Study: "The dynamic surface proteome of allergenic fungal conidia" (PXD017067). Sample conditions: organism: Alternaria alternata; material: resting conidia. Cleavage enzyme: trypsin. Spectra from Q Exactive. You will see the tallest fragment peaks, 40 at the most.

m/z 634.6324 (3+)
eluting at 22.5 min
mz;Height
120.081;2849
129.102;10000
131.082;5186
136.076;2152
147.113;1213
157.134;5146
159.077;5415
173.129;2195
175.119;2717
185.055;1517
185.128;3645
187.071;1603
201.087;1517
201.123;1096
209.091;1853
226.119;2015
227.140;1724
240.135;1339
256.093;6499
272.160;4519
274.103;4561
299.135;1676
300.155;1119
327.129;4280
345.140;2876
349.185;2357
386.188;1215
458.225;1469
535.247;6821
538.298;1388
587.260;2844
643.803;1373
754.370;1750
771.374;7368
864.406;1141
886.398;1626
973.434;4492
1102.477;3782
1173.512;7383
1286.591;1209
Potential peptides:
1. SAIADSAIAESDHVGESSR (confidence 0.99)
Molecular formula: C76H124N24O33 | Monoisotopic mass: 1900.8763 Da | Precursor error: -0.5 ppm | Matched intensity: 69% | Bonds covered: 12 of 18 | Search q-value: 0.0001 | From protein: Extracellular metalloprotease (CC77DRAFT_1040447, A0A177DM86) | Location: 19-37 | Specificity: one end was not made by the enzyme
Peak identities: 131.082 -> a2+, 157.134 -> int AI-CO, 159.077 -> b2+, 175.119 -> y1+, 185.128 -> int AI, 187.071 -> int AD, 201.087 -> int AE, 256.093 -> int ADS-H2O, 272.160 -> b3+, 274.103 -> int ADS, 300.155 -> int IAD, 345.140 -> int ADSA, 349.185 -> y3+, 386.188 -> y7++, 458.225 -> b5+, 535.247 -> y5+, 587.260 -> y11++, 643.803 -> y12++, 771.374 -> y7+, 886.398 -> y8+, 973.434 -> y9+, 1102.477 -> y10+, 1173.512 -> y11+, 1286.591 -> y12+